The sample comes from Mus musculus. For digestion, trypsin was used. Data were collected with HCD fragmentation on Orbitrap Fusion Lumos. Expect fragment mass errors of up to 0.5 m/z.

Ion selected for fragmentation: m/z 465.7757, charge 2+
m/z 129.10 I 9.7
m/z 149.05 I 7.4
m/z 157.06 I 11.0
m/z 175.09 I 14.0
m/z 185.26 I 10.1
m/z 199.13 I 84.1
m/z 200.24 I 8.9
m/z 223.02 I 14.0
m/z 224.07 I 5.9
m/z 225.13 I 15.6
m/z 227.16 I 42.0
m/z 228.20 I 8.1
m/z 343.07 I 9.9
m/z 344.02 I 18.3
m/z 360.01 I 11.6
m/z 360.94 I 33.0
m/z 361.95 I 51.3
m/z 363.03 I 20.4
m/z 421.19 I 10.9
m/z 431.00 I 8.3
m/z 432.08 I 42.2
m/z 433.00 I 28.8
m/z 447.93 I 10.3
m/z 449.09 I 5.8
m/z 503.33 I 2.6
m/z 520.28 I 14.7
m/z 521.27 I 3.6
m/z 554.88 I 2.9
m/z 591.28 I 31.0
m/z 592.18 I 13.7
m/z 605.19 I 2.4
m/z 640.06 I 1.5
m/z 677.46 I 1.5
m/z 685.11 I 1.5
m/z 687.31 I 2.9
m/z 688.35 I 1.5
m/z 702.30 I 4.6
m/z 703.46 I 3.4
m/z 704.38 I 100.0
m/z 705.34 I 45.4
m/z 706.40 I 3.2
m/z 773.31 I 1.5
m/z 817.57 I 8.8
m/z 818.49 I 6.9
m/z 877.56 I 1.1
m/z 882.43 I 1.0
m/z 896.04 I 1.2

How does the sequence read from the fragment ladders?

Precursor m/z = 465.7757, charge = 2+, neutral mass = 929.537 Da.

y ions, from the C-terminus, starting at water plus a proton (19.018):
y1 175.09: +156.07 = R
y3 421.19: +246.10 = maybe D + M, or F + V, or M(+15.99) + V; order not shown
y4 520.28: +99.09 = V
y5 591.28: +71.00 = A
y6 704.38: +113.10 = L/I
y7 817.57: +113.19 = L/I
Gap between the last y ion and the whole peptide (MH+): 112.97 = L/I

From these steps alone: LLLAV<246.10>R. Leu and Ile weigh the same, so both are written L.

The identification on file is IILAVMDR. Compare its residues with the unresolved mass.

246.10 = MD (calculated 246.067)
Whole peptide: calculated 929.537 Da, measured 929.537.

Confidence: firm, 99%
Fragment assignments:
157.06,y1-H2O
175.09,y1
199.13,a2
227.16,b2
421.19,y3
503.33,y4-NH3
520.28,y4
521.27,y4 isotope
591.28,y5
592.18,y5 isotope
687.31,y6-NH3
688.35,y6-NH3 isotope
704.38,y6
705.34,y6 isotope
817.57,y7